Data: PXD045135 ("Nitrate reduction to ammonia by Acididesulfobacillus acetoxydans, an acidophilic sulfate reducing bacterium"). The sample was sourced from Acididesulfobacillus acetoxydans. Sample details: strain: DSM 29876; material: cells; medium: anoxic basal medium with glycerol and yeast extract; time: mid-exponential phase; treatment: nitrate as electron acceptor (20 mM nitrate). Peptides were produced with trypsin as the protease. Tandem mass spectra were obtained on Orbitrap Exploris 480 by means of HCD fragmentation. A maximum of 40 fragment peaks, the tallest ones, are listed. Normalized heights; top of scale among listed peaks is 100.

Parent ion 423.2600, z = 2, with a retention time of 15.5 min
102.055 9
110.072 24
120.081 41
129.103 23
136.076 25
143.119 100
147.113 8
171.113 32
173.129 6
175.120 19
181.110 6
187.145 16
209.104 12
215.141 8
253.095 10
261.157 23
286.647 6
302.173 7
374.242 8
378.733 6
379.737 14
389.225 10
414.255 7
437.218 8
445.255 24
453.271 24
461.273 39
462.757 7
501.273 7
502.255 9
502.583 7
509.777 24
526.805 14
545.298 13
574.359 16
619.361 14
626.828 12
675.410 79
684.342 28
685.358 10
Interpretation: AVTLSLNK
How sure: 0.99
Alternative assignments: none
Chemical formula: C37H68N10O12
Calculated mass: 844.5018 Da
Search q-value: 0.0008
Stretches of unproven order: A1-V2
Ions assigned: {"147.11": "y_1 +K", "261.16": "y_2 +N", "374.24": "y_3 +L", "461.27": "y_4 +S", "574.36": "y_5 +L", "675.41": "y_6 +T", "171.11": "b_2 +AV", "129.10": "y_1-H2O", "378.73": "y_7-H2O++", "143.12": "a_2", "414.26": "precursor-H2O++", "187.15": "internal TL-CO", "215.14": "internal TL", "302.17": "internal TLS"}